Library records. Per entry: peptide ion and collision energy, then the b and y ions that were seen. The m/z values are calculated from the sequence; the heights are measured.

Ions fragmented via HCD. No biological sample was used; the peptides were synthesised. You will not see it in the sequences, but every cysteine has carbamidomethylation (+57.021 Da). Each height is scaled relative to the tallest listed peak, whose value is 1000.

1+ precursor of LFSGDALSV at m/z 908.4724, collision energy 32
(205.118, 215) y2
(261.160, 600) b2
(318.202, 77) y3
(348.192, 169) b3
(389.239, 46) y4
(405.213, 46) b4
(520.240, 400) b5
(591.277, 1000) b6
(648.320, 31) y7
(704.361, 261) b7
(791.393, 77) b8

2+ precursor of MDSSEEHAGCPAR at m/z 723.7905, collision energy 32
(175.119, 270) y1
(247.075, 290) b2
(334.107, 160) b3
(343.209, 410) y3
(384.682, 410) y7(2+)
(449.203, 140) y8(2+)
(472.674, 70) b9(2+)
(503.239, 110) y4
(557.241, 210) y10(2+)
(560.261, 900) y5
(600.757, 940) y11(2+)
(631.298, 1000) y6
(658.270, 390) y12(2+)
(768.357, 890) y7
(816.283, 320) b7
(887.320, 230) b8
(897.400, 490) y8
(944.341, 100) b9
(1026.442, 210) y9
(1104.372, 100) b10
(1113.474, 90) y10
(1200.506, 190) y11
(1315.533, 100) y12

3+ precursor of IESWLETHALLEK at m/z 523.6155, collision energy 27
(147.113, 50) y1
(243.134, 330) b2
(276.155, 40) y2
(330.166, 30) b3
(355.713, 10) y6(2+)
(389.239, 40) y3
(406.237, 40) y7(2+)
(470.759, 30) y8(2+)
(502.324, 20) y4
(516.245, 20) b4
(527.301, 180) y9(2+)
(573.361, 50) y5
(620.340, 130) y10(2+)
(663.856, 1000) y11(2+)
(710.420, 50) y6
(728.378, 390) y12(2+)
(811.467, 90) y7
(940.510, 130) y8
(1053.594, 120) y9
(1180.600, 30) b10

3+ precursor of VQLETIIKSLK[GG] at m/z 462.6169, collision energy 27
(228.134, 1000) b2
(261.156, 320) y1
(341.218, 110) b3
(351.729, 20) y5(2+)
(374.240, 60) y2
(458.795, 60) y7(2+)
(461.272, 100) y3
(463.289, 30) b8(2+)
(470.261, 40) b4
(579.858, 170) y9(2+)
(589.367, 300) y4
(643.888, 40) y10(2+)
(684.393, 70) b6
(702.451, 490) y5
(815.535, 170) y6
(916.583, 420) y7
(1012.604, 30) b9
(1045.625, 160) y8

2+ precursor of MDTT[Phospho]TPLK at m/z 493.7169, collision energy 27
(147.113, 270) y1
(247.075, 570) b2
(260.197, 80) y2
(348.122, 60) b3
(357.250, 410) y3
(370.683, 30) y6(2+)
(458.297, 190) y4
(639.311, 30) y5
(740.359, 290) y6
(855.386, 1000) y7

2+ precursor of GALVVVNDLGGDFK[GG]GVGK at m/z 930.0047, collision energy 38
(129.066, 20) b2
(147.113, 30) y1
(204.134, 180) y2
(242.150, 1000) b3
(303.203, 30) y3
(341.218, 640) b4
(360.224, 220) y4
(440.287, 160) b5
(539.355, 10) b6
(546.296, 80) y10(2+)
(602.362, 240) y5
(749.430, 210) y6
(864.457, 60) y7
(921.479, 120) y8
(978.500, 280) y9
(1091.584, 140) y10
(1206.611, 80) y11
(1320.654, 120) y12
(1419.723, 80) y13

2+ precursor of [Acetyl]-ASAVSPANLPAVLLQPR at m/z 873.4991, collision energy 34
(175.119, 30) y1
(201.087, 100) b2
(272.124, 670) b3
(272.172, 220) y2
(371.193, 340) b4
(400.230, 90) y3
(447.282, 20) y8(2+)
(458.225, 150) b5
(513.314, 70) y4
(626.398, 160) y5
(644.890, 50) y12(2+)
(688.406, 20) y13(2+)
(725.467, 30) y6
(796.504, 30) y7
(853.441, 130) b9
(893.557, 1000) y8
(1006.641, 130) y9
(1120.684, 110) y10
(1191.721, 70) y11
(1288.774, 670) y12
(1375.806, 420) y13
(1474.874, 40) y14

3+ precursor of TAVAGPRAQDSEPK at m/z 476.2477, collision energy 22
(173.092, 260) b2
(244.166, 60) y2
(272.160, 100) b3
(343.198, 30) b4
(460.240, 30) y4
(514.262, 60) y9(2+)
(542.773, 300) y10(2+)
(578.291, 740) y11(2+)
(627.826, 1000) y12(2+)
(663.344, 100) y13(2+)

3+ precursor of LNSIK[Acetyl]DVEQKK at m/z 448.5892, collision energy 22
(147.113, 30) y1
(228.134, 160) b2
(315.166, 40) b3
(316.192, 60) y5(2+)
(458.759, 150) y7(2+)
(515.301, 110) y8(2+)
(532.309, 30) y4
(558.817, 1000) y9(2+)
(615.838, 820) y10(2+)
(713.383, 30) b6
(746.404, 60) y6
(916.510, 40) y7

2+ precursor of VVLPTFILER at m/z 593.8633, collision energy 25
(175.119, 20) y1
(199.144, 640) b2
(312.228, 200) b3
(417.246, 30) y3
(438.253, 620) y7(2+)
(494.795, 590) y8(2+)
(530.330, 30) y4
(677.398, 50) y5
(778.446, 60) y6
(875.499, 1000) y7
(988.583, 280) y8
(1087.651, 10) y9

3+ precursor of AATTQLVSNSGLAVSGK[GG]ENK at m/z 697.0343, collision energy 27
(143.081, 90) b2
(147.113, 50) y1
(244.129, 70) b3
(261.156, 140) y2
(345.177, 50) b4
(388.698, 60) y6(2+)
(438.233, 80) y7(2+)
(473.235, 90) b5
(473.751, 60) y8(2+)
(586.320, 100) b6
(602.320, 50) y11(2+)
(632.336, 60) y4
(659.341, 80) y12(2+)
(685.388, 120) b7
(689.358, 330) y5
(702.857, 300) y13(2+)
(752.392, 410) y14(2+)
(776.390, 1000) y6
(808.934, 350) y15(2+)
(872.963, 140) y16(2+)
(875.458, 450) y7
(923.487, 150) y17(2+)
(946.495, 370) y8
(974.011, 100) y18(2+)
(1030.516, 120) b11
(1059.579, 70) y9
(1116.601, 90) y10
(1143.600, 60) b12
(1203.633, 40) y11
(1404.708, 60) y13